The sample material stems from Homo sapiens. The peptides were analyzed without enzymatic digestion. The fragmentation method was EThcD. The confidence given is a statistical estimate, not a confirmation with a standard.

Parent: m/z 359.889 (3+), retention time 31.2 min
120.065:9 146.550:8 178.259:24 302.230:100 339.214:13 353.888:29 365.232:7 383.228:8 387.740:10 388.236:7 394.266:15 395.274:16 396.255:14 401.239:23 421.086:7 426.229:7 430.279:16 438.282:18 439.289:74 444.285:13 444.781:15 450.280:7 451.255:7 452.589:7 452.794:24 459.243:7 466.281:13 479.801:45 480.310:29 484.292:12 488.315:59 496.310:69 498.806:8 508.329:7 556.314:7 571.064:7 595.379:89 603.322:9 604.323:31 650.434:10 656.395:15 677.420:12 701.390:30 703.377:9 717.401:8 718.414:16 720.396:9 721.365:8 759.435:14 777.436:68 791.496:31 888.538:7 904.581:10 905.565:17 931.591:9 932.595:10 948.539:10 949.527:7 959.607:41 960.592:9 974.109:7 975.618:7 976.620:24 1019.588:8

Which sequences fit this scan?
RKHGVVPLAT
Est. probability: 0.99

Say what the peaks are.
302.230 -> c2, 595.379 -> c5, 439.289 -> c3, 496.310 -> c4, 777.436 -> z8, 488.315 -> c9++, 479.801 -> b9++, 791.496 -> c7, 353.888 -> prec-H2O+++, 452.794 -> c8++, 401.239 -> y4, 438.282 -> c3-H, 394.266 -> a3, 656.395 -> y7, 396.255 -> c7++, 444.285 -> b8++, 339.214 -> b6++, 484.292 -> z5, 677.420 -> b6, 904.581 -> c8, 387.740 -> b7++, 120.065 -> y1, 383.228 -> y4-H2O, 975.618 -> c9

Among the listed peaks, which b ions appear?
b6, b7, b8 and b9.

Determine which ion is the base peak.
The ion at m/z 302.230 is c2, corresponding to the first 2 residues (RK), charge 1+.